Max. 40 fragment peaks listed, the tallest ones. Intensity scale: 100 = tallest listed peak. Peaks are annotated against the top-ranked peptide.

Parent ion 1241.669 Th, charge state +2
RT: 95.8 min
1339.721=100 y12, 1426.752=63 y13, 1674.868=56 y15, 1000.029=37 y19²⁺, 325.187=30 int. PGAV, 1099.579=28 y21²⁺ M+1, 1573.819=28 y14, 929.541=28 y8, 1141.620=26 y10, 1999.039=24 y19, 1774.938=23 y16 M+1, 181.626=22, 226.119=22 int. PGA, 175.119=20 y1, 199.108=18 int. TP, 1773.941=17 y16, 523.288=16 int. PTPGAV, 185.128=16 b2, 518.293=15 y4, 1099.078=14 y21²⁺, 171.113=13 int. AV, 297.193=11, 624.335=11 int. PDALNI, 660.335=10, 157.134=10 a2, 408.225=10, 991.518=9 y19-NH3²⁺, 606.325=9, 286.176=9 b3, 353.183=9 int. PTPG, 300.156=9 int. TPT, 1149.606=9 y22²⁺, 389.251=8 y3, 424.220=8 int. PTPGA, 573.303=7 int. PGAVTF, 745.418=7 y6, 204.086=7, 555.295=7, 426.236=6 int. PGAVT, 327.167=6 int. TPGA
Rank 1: AITPTPGAVTFSPTPDALNIEITR (confidence 99%)
Modified residues: none
Chemical formula: C111H180N28O36
Matched intensity: 90%
Bond coverage: 14 of 23
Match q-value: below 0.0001
Order not shown by the fragments: A1-I2, P4-T5, P6-A8, P13-T14, P15-D16, A17-L18, N19-I20, I22-T23

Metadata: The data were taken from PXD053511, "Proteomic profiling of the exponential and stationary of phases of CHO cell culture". Species of origin: Cricetulus griseus. Sample details: strain: CHO-K1GS (non-antibody producing); material: cell pellet; medium: CD FortiCHO with 4 mM L-glutamine; treatment: cycloheximide before harvest; dose: 100 µg/ml for 5 min; time: 96 h (exponential phase). The protease used was trypsin. For these measurements the instrument was Orbitrap Eclipse and fragmentation was done by HCD.